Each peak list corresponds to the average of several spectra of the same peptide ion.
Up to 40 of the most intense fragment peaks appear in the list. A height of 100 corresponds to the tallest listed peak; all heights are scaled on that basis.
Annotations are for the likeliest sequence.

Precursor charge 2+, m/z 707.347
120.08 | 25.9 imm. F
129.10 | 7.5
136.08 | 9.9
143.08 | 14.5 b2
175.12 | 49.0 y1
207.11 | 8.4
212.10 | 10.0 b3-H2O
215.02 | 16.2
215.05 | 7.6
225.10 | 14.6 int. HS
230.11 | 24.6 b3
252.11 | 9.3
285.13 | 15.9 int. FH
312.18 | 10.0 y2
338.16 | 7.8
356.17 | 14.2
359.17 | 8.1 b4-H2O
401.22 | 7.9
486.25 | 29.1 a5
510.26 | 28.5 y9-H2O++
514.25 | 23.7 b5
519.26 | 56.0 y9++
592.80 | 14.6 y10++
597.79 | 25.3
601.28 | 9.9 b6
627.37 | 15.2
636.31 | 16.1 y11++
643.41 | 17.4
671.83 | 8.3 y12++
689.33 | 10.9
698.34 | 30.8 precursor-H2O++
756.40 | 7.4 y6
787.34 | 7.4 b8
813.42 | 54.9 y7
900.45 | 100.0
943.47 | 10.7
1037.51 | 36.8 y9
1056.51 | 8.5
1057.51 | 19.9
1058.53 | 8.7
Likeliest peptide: AASFHSGEITTHR (prob. 99%)
Mods: none; Formula: C60H92N20O20; Matched intensity: 62%; Bond coverage: 10 of 12; Organism: Escherichia coli

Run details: The material is from Escherichia coli. Peptides were fragmented with HCD.